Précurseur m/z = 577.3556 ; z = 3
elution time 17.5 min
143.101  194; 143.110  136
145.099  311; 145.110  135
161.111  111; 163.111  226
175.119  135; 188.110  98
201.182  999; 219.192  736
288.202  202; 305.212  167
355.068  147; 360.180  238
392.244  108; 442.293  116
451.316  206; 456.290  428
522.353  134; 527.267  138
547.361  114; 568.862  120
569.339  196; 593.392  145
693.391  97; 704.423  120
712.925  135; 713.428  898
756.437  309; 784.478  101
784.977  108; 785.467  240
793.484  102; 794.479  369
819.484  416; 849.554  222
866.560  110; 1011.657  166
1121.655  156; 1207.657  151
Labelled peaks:
451.316  y1
522.353  y2
593.392  y3
819.484  y5
392.244  b1
456.290  b3^2
569.339  b5^2
704.423  y4-H2O
305.212  intact tag
Match: [+304.2054]-SSK[+304.2054]PEAAK[+304.2054], very high, 99%
Mods: an iTRAQ 8-plex tag on the N-terminus, an iTRAQ 8-plex tag on K3 and an iTRAQ 8-plex tag on K8
Elemental formula: C55[13C]21H132N19[15N]3O22
Precursor mass error: -3.0 ppm
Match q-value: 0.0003
Protein: Putative ribosome-binding protein 1-like isoform X11 (C7M84_012482, A0A423UA04)
Residues: 134-141
Taxon: Penaeus vannamei
Measured neutral mass: 1729.045 Da
Order taken from the database: S2-K3, P4-E5

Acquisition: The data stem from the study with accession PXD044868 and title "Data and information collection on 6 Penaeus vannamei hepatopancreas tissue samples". Taxon: Penaeus vannamei. Experimental condition: material: hepatopancreas; treatment: white spot syndrome virus infection; time: 12 h post infection. Digested with trypsin. MS instrument: Q Exactive HF.